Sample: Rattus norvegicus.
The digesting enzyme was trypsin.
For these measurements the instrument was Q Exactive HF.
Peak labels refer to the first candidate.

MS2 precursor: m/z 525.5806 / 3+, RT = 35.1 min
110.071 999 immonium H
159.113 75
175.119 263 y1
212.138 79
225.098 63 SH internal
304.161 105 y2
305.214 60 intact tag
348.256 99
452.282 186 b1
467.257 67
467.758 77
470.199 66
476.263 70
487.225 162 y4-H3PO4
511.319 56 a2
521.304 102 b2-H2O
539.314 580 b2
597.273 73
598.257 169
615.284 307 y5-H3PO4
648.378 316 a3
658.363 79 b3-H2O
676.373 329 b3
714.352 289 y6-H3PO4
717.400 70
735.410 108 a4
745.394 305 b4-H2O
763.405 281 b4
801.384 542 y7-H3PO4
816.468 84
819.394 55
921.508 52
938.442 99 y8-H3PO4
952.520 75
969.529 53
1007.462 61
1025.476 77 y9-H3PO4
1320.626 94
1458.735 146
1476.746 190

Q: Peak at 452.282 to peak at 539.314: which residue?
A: The gap comes to 87.032. The residue that fits is serine (S), residue mass 87.032.

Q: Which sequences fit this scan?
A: (+304.21)-FSHSVQNS(+79.97)ER
Confidence in the match: 99%

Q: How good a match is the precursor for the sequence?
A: From the calculated m/z, 525.5810, an error of -0.7 ppm follows.